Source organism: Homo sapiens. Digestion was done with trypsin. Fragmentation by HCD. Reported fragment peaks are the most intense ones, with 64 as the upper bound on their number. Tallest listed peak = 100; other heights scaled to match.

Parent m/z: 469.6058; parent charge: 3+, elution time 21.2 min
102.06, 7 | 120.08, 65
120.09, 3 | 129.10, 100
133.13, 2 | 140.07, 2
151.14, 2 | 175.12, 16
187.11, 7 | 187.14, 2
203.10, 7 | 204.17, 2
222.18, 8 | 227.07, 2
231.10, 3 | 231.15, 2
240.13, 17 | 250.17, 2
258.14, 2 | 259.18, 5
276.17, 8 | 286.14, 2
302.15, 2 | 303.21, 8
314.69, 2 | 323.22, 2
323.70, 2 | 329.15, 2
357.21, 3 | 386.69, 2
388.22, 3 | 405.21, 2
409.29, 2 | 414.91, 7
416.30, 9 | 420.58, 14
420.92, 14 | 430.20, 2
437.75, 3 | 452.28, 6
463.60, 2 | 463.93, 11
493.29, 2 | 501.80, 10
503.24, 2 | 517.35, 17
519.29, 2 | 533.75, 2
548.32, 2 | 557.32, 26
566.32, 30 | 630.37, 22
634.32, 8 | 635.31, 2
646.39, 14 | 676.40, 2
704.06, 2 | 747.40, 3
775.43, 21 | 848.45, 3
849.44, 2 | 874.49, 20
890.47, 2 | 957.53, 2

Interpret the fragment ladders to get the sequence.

A precursor at m/z 469.6058 with charge 3+ means a neutral mass of 1405.796 Da.

Series: y; read from: C-terminus; start: water plus a proton (19.018):
y1 175.12: +156.10 = R
y2 303.21: +128.09 = K
y3 416.30: +113.09 = L/I
y4 517.35: +101.05 = T
y5 646.39: +129.04 = E
y6 775.43: +129.04 = E
y7 874.49: +99.06 = V
MH+ exceeds the last y ion by 532.31, corresponding to a gap, left open

b series (read from the N-terminus; start 1.007, a proton):
b2 276.17: +275.16 = a mass that would fit F + K
b3 405.21: +129.04 = E
b ion 890.47: +485.26 = a gap, left open

Given the precursor mass, the b ion at 405.21 and the y ion at 874.49 break bonds that are 128.11 apart: K

From these steps alone: [275.16 Da]EKVEETLKR. L is written for L/I.

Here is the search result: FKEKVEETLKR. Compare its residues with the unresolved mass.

FK weighs 275.163, for the gap of 275.16.
Calculated mass 1405.793 Da; observed 1405.796 Da.

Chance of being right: 99%
Fragment matches:
- y(1)+, 175.12
- y(2)+, 303.21
- y(3)+, 416.30
- y(4)+, 517.35
- y(4)++, 259.18
- y(5)+, 646.39
- y(5)++, 323.70
- y(6)+, 775.43
- y(6)++, 388.22
- y(7)+, 874.49
- y(7)++, 437.75
- y(8)++, 501.80
- y(9)++, 566.32
- y(10)++, 630.37
- y(10)+++, 420.58
- b(2)+, 276.17
- b(3)+, 405.21
- b(7)+, 890.47
- y(4)-H2O++, 250.17
- y(5)-H2O++, 314.69
- y(8)-NH3++, 493.29
- y(9)-H2O++, 557.32
- parent-H2O+++, 463.60
- parent-NH3+++, 463.93
- internal-KE-H2O, 240.13
- internal-KE, 258.14
- internal-EKV, 357.21
- imm. E, 102.06
- imm. F, 120.08
- y(10)+++ 13C, 420.92
Probably co-isolated: TEDVNTLDSEKR/3 at m/z 469.56, with b(2)+ 231.10, y(4)+ 519.29, y(5)+ 634.32, y(6)+ 747.40, y(7)+ 848.45